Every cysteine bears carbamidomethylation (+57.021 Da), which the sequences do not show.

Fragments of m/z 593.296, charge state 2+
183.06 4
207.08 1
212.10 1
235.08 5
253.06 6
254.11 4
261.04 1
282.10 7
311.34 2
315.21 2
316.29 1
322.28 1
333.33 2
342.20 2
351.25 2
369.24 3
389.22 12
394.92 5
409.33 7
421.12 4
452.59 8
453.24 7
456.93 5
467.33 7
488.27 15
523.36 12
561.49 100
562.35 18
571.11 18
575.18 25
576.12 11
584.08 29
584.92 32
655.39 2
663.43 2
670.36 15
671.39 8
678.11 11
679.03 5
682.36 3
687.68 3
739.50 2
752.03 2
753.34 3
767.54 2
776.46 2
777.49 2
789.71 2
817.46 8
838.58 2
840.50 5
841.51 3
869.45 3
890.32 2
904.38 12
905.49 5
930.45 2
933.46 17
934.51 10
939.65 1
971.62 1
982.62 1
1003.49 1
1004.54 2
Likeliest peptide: (+26.02)-VGVSM(+15.99)FNRPH
P(correct): 85%
Modified residues: an acetaldehyde adduct on the N-terminus and oxidation on M5 | Theoretical neutral mass: 1184.5761 Da | Intensity explained: 34% | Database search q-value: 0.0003 | Protein match: Transmembrane protein 14C (TMEM14C, Q9P0S9) | Species: Homo sapiens | Order taken from the database: V1-G2, P9-H10
Labelled peaks: 183.06 -> b2 | 235.08 -> y2-H2O | 253.06 -> y2 | 282.10 -> b3 | 369.24 -> b4 | 409.33 -> y3 | 452.59 -> y7 2+ | 488.27 -> a5 | 523.36 -> y4 | 584.08 -> p-H2O 2+ | 670.36 -> y5 | 671.39 -> y5 13C | 777.49 -> b7 | 817.46 -> y6 | 904.38 -> y7 | 933.46 -> b8 | 934.51 -> b8 13C

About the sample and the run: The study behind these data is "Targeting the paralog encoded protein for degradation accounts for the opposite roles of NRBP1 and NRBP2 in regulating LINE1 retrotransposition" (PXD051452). Sampled organism(s): Homo sapiens. Conditions of this sample: strain: MCF-7; material: cells; extract: immunoprecipitate, in-gel trypsin digest. Proteins were digested with trypsin. Expect fragment mass errors of up to 0.5 m/z.